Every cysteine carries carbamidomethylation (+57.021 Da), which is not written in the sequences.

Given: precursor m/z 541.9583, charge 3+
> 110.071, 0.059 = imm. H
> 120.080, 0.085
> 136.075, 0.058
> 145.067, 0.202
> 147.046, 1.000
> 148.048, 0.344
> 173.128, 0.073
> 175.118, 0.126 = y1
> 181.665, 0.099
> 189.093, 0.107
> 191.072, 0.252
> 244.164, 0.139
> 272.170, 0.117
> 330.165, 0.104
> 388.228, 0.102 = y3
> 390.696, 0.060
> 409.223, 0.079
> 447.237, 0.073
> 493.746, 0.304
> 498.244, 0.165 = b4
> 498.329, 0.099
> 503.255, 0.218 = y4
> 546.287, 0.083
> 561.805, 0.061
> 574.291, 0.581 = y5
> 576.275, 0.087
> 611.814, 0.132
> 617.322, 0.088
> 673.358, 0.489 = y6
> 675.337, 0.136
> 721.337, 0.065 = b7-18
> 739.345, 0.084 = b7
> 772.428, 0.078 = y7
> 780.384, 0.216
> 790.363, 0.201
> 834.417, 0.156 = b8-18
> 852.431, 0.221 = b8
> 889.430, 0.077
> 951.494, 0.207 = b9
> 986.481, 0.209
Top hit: GW(kyn)LHPGSIVVADNVR (85%)
Explained intensity: 36%
Organism: Mycobacterium tuberculosis
Order taken from the database: G1-H4, P5-S7, N13-V14

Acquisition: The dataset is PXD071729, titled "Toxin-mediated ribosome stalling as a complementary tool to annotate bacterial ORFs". The specimen is from Mycobacterium tuberculosis H37Rv. Enzyme used for proteolysis: trypsin. The peptides were measured on Orbitrap Eclipse.